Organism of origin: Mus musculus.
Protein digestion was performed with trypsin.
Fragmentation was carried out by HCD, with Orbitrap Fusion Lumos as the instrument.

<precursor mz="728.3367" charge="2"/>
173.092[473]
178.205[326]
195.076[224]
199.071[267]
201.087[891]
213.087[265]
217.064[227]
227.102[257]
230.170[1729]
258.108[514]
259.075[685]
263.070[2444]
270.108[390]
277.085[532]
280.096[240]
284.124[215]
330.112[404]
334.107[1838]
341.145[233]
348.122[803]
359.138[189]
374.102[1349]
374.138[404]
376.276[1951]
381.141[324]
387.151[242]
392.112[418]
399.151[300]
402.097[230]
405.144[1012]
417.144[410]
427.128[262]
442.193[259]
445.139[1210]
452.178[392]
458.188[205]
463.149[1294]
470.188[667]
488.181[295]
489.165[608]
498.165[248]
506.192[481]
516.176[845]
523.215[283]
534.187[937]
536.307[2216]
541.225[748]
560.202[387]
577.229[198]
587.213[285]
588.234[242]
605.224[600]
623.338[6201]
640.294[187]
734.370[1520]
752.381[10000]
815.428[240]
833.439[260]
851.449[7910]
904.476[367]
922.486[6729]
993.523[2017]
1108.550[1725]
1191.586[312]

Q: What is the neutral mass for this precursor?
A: Computed: 1454.659 Da. Method: (m/z − 1.00728) × 2.

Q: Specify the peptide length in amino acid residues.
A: The peptide is 11 residues long.

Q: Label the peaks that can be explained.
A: 376.276 [y1 +K(+229.16)], 536.307 [y2 +C(+57.02)], 623.338 [y3 +S], 752.381 [y4 +E], 851.449 [y5 +V], 922.486 [y6 +A], 993.523 [y7 +A], 1108.550 [y8 +D], 201.087 [b2 +AE], 348.122 [b3 +M(+15.99)], 463.149 [b4 +D], 534.187 [b5 +A], 605.224 [b6 +A], 734.370 [y4-H2O], 833.439 [y5-H2O], 904.476 [y6-H2O], 1191.586 [y9-CH4SO], 284.124 [b3-CH4SO], 330.112 [b3-H2O], 399.151 [b4-CH4SO], 445.139 [b4-H2O], 470.188 [b5-CH4SO], 516.176 [b5-H2O], 541.225 [b6-CH4SO], 587.213 [b6-H2O], 640.294 [b7-CH4SO], 173.092 [a2], 506.192 [a5], 577.229 [a6], 258.108 [int. DAA], 259.075 [int. EM(+15.99)-H2O], 263.070 [int. M(+15.99)D], 277.085 [int. EM(+15.99)], 334.107 [int. M(+15.99)DA], 374.102 [int. EM(+15.99)D-H2O], 392.112 [int. EM(+15.99)D], 405.144 [int. M(+15.99)DAA], 230.170 [whole tag]

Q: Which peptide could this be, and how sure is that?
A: AEM(+15.99)DAAVESC(+57.02)K(+229.16)
Confidence: 99%

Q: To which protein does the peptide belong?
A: Methylmalonate-semialdehyde/malonate-semialdehyde dehydrogenase [acylating], mitochondrial (Aldh6a1, Q9EQ20), residues 77 to 87.